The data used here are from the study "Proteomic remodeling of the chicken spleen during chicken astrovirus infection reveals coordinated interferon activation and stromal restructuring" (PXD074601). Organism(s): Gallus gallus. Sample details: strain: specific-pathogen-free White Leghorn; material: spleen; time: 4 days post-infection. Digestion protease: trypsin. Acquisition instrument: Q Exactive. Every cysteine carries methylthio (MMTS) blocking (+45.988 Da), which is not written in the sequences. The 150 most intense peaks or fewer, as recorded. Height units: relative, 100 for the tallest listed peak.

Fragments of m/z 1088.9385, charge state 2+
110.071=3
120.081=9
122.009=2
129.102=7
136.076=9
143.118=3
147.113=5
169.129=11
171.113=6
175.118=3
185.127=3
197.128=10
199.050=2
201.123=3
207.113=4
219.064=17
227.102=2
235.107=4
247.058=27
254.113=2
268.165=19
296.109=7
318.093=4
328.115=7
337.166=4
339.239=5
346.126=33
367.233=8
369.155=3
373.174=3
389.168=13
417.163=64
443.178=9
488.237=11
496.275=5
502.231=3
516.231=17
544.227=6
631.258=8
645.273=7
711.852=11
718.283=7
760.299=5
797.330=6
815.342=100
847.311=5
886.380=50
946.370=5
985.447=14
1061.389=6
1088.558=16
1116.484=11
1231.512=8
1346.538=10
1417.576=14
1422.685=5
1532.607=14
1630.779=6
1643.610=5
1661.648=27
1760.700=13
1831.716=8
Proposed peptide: CPVAVEDADDMVAPSSTFCK
Assignment confidence: near certain, 99%
Lower-ranked matches: none close
PTMs: only the fixed ones
Formula: C89H141N21O32S5
Monoisotopic mass: 2175.8655 Da
Error: -1.4 ppm
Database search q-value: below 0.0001
Precursor neutral mass: 2175.862 Da
Order taken from the database: C1-P2
Assigned peaks:
y1	147.11
y2	296.11
y3	443.18
y4	544.23
y5	631.26
y6	718.28
y7	815.34
y8	886.38
y9	985.45
y10	1116.48
y11	1231.51
y12	1346.54
y13	1417.58
y14	1532.61
y15	1661.65
b2	247.06
b3	346.13
b4	417.16
b5	516.23
b6	645.27
b7	760.30
b9	946.37
b10	1061.39
y1-H2O	129.10
y7-H2O	797.33
b3-H2O	328.12
a1	122.01
a2	219.06
a4	389.17
a5	488.24
int(VA-CO)	143.12
int(VA)	171.11
int(PV)	197.13
int(PVA)	268.17
int(PVAV)	367.23
int(PSST)	373.17
int(PVAVE)	496.28
imm(F)	120.08